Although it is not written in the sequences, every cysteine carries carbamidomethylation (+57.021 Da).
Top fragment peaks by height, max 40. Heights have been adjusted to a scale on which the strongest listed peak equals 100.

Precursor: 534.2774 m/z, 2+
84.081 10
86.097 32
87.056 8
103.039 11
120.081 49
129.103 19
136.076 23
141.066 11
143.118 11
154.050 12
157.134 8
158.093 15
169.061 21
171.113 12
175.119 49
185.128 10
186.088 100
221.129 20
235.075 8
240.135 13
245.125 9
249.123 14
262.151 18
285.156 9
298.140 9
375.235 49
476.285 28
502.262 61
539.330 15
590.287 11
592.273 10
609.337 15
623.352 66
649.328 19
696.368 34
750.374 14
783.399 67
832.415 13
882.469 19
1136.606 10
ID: ANVSSGTYIR, 0.99
Modifications: none
Theoretical neutral mass: 1066.5407 Da
Explained intensity: 42%
Backbone bonds with an ion: 5 of 9
Species: Saccharomyces cerevisiae
Order taken from the database: A1-N2, G6-I9
Peak assignments: {"175.119": "y1+", "609.337": "y5+", "696.368": "y6+", "783.399": "y7+", "882.469": "y8+", "186.088": "b2+", "285.156": "b3+", "169.061": "b2-NH3+", "158.093": "a2+", "86.097": "imm. L/I", "87.056": "imm. N", "136.076": "imm. Y"}

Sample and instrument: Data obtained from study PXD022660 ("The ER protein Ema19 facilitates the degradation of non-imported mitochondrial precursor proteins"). Species listed for the study: Chlamydomonas reinhardtii and Saccharomyces cerevisiae. enzyme=trypsin. What were the spectra measured on? Q Exactive HF. Fragment m/z values are singly charged equivalents where a charge could be assigned, and as recorded otherwise.